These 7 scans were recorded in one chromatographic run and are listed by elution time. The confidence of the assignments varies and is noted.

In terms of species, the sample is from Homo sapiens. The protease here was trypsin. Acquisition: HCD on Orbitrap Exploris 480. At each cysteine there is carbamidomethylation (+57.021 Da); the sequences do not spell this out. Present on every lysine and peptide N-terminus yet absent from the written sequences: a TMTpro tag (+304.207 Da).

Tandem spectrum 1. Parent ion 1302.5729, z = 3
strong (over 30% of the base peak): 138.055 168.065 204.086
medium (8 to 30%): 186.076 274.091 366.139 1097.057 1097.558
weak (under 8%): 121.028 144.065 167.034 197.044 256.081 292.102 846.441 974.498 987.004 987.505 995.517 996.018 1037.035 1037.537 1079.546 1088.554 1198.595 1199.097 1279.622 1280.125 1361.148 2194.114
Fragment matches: none made
Likeliest peptide: none found

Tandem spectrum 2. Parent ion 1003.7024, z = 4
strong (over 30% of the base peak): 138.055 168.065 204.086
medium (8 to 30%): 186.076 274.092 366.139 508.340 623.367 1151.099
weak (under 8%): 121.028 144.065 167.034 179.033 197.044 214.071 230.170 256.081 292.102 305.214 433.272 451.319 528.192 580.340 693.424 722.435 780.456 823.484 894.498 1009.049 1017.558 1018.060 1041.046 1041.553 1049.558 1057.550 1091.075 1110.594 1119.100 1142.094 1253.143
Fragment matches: 451.319 = y1+ +K | 508.340 = y2+ +G | 623.367 = y3+ +D | 722.435 = y4+ +V | 823.484 = y5+ +T | 1057.550 = y7+ +SM[+15.9949] | 433.272 = b2+ +GA | 580.340 = b3+ +F | 693.424 = b4+ +I | 780.456 = b5+ +S | 894.498 = b6+ +N | 1110.594 = b8-H2O+ | 138.055 = oxonium HexNAc fragment | 144.065 = oxonium HexNAc fragment | 168.065 = oxonium HexNAc-2H2O | 186.076 = oxonium HexNAc-H2O | 204.086 = oxonium HexNAc | 274.092 = oxonium NeuAc-H2O | 292.102 = oxonium NeuAc | 366.139 = oxonium HexHexNAc | 528.192 = oxonium Hex2HexNAc | 1049.558 = Y0++ | 1151.099 = Y1++ | 305.214 = cleaved tag
Likeliest peptide: GAFISN[+1913.6770]FSM[+15.9949]TVDGK
Conf.: 90%
Precursor error: -0.7 ppm

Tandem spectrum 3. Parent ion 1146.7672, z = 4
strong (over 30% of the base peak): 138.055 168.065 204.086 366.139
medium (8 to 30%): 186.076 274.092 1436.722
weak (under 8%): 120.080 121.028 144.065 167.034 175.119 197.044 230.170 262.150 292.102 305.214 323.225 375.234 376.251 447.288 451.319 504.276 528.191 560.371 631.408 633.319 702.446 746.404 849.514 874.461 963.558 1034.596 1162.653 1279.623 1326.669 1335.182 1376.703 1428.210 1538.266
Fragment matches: 175.119 = y1+ +R | 262.150 = y2+ +S | 375.234 = y3+ +I | 504.276 = y4+ +E | 633.319 = y5+ +E | 746.404 = y6+ +L | 874.461 = y7+ +Q | 1279.623 = y11+ | 376.251 = b1+ +A | 447.288 = b2+ +A | 560.371 = b3+ +L | 631.408 = b4+ +A | 702.446 = b5+ +A | 849.514 = b6+ +F | 963.558 = b7+ +N | 1034.596 = b8+ +A | 1162.653 = b9+ +Q | 138.055 = oxonium HexNAc fragment | 144.065 = oxonium HexNAc fragment | 168.065 = oxonium HexNAc-2H2O | 186.076 = oxonium HexNAc-H2O | 204.086 = oxonium HexNAc | 274.092 = oxonium NeuAc-H2O | 292.102 = oxonium NeuAc | 366.139 = oxonium HexHexNAc | 528.191 = oxonium Hex2HexNAc | 1335.182 = Y0++ | 1436.722 = Y1++ | 1538.266 = Y2++ | 120.080 = imm. F | 305.214 = cleaved tag
Likeliest peptide: AALAAFNAQNN[+1913.6770]GSNFQLEEISR at M+1
Conf.: 90%

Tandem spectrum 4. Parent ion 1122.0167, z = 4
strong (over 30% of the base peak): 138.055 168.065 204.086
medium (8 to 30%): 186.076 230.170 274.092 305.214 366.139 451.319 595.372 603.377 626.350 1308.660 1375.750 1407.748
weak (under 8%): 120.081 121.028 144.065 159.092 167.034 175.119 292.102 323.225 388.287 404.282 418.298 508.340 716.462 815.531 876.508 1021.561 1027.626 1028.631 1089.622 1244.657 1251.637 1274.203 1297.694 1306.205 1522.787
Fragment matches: 175.119 = y1+ +R | 1251.637 = y10+ | 1308.660 = y11+ +G | 1522.787 = y13+ +TL | 404.282 = b1+ +V | 876.508 = b6+ | 1089.622 = b8+ +NV | 1244.657 = y11-CH4SO+ | 138.055 = oxonium HexNAc fragment | 144.065 = oxonium HexNAc fragment | 168.065 = oxonium HexNAc-2H2O | 186.076 = oxonium HexNAc-H2O | 204.086 = oxonium HexNAc | 274.092 = oxonium NeuAc-H2O | 292.102 = oxonium NeuAc | 366.139 = oxonium HexHexNAc | 1306.205 = Y0++ | 1407.748 = Y1++ | 305.214 = cleaved tag
Likeliest peptide: VSVNTAN[+1872.6505]VTLGPQLM[+15.9949]EVTVYR at M+1
Conf.: 90%

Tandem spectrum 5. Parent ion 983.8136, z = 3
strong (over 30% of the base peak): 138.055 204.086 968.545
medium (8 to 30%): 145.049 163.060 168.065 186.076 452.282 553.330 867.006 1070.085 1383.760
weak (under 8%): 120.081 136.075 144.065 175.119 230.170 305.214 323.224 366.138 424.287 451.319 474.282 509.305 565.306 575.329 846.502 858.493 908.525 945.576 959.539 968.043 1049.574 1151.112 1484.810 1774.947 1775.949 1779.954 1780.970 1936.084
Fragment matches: 175.119 = y1+ +R | 474.282 = y3+ +WL | 575.329 = y4+ +T | 452.282 = b1+ +F | 553.330 = b2+ +T | 846.502 = b5+ +PPV | 945.576 = b6+ +V | 424.287 = a1+ | 138.055 = oxonium HexNAc fragment | 144.065 = oxonium HexNAc fragment | 168.065 = oxonium HexNAc-2H2O | 186.076 = oxonium HexNAc-H2O | 204.086 = oxonium HexNAc | 366.138 = oxonium HexHexNAc | 867.006 = Y0++ | 968.545 = Y1++ | 1070.085 = Y2++ | 1151.112 = Y3++ | 1936.084 = Y1+ | 509.305 = int(PVVNV) | 120.081 = imm. F | 305.214 = cleaved tag
Likeliest peptide: FTPPVVN[+1216.4229]VTWLR
Conf.: 90%
Precursor error: -1.2 ppm

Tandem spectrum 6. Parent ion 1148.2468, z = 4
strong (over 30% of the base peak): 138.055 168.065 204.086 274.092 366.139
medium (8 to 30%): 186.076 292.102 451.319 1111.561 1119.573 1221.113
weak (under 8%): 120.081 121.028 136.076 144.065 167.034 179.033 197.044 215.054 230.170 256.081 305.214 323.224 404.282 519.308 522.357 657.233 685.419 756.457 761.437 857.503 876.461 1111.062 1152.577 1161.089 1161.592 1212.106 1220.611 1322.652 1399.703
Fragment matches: none made
Likeliest peptide: unassigned

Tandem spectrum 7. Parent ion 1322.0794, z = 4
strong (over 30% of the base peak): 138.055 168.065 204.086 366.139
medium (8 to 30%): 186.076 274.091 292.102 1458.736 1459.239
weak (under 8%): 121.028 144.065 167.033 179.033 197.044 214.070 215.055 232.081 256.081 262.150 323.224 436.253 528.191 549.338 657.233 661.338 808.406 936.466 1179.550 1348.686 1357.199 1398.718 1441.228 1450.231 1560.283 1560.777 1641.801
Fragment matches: 262.150 = y2+ +SR | 661.338 = y5+ +NWV | 808.406 = y6+ +F | 936.466 = y7+ +Q | 1179.550 = y9+ +NE | 436.253 = b1+ +M | 549.338 = b2+ +L | 138.055 = oxonium HexNAc fragment | 144.065 = oxonium HexNAc fragment | 168.065 = oxonium HexNAc-2H2O | 186.076 = oxonium HexNAc-H2O | 204.086 = oxonium HexNAc | 274.091 = oxonium NeuAc-H2O | 292.102 = oxonium NeuAc | 366.139 = oxonium HexHexNAc | 528.191 = oxonium Hex2HexNAc | 657.233 = oxonium HexHexNAcNeuAc | 1357.199 = Y0++ | 1458.736 = Y1++ | 1560.283 = Y2++ | 1459.239 = Y1++ M+1 | 1560.777 = Y2++ M+1
Likeliest peptide: MLN[+2569.9046]TSSLLEQLNEQFNWVSR at M+2
Conf.: 90%